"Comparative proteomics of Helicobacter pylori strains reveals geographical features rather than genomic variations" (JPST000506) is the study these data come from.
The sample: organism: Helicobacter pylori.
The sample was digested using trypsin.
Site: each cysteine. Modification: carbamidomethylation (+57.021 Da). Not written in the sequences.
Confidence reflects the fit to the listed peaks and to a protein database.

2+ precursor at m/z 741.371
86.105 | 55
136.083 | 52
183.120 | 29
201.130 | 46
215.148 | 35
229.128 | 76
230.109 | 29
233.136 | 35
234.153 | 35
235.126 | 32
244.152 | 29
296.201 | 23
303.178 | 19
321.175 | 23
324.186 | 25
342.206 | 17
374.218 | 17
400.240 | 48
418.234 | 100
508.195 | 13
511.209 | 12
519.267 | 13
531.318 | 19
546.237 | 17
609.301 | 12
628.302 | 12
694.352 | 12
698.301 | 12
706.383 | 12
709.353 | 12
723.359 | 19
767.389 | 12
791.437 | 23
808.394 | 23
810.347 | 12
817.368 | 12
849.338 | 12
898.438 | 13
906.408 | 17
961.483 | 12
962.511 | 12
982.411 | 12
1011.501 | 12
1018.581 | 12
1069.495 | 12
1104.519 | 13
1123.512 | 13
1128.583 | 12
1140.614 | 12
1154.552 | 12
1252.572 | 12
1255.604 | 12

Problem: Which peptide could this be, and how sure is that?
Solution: EVLAYDPYIPSSK, very strong

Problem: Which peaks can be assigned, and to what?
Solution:
- 201.130: a2
- 229.128: b2
- 234.153: y2
- 303.178: y3-18
- 321.175: y3
- 324.186: b3-18
- 342.206: b3
- 418.234: y4
- 531.318: y5
- 694.352: y6
- 791.437: y7
- 1069.495: y9
- 1123.512: y10-17

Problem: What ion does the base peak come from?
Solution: m/z 418.234 is identified as y4, representing the last 4 residues (PSSK), charge 1+.

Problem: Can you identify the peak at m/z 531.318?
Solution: The peak at m/z 531.318 is y5: the last 5 residues (IPSSK), charge 1+.

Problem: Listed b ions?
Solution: b2 and b3.